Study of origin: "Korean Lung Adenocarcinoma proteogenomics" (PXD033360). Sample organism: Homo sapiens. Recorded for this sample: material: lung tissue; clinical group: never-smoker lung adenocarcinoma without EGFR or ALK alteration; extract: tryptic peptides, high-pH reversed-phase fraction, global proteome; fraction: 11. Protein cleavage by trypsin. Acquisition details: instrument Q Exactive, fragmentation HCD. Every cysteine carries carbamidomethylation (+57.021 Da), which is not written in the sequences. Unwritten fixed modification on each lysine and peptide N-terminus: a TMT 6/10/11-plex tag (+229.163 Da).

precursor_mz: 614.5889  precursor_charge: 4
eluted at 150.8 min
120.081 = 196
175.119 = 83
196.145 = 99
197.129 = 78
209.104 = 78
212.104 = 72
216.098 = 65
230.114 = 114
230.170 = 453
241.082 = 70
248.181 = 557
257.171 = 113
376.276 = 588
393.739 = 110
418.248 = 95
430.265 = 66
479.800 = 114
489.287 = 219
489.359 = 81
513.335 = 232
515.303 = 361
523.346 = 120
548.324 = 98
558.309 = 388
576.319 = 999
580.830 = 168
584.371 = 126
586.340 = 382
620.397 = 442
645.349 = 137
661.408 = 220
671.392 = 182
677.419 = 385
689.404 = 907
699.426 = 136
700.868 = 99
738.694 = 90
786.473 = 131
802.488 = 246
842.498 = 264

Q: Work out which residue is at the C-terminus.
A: Lysine (K).

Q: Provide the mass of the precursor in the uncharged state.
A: Result 2454.326 Da; calc: (m/z − 1.00728) × 4.

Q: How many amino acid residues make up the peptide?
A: Residues: 19.

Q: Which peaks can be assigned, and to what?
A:
mz,ion
120.081,Imm-F
212.104,internal TQ-H2O
230.114,internal TQ
230.170,tag ion
376.276,y1
418.248,b2
489.287,b3
523.346,y2
548.324,a4
558.309,b4-H2O
576.319,b4
620.397,y3
661.408,a5
671.392,b5-H2O
677.419,y4
689.404,b5
802.488,b6

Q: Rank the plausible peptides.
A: STASLLATQESDVM[Oxidation]VGPFK
Conf.: 90%

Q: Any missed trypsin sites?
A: None.

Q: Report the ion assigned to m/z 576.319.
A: At m/z 576.319 the ion is b4, which denotes the first 4 residues (STAS), charge 1+.

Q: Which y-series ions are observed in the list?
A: y1, y2, y3 and y4.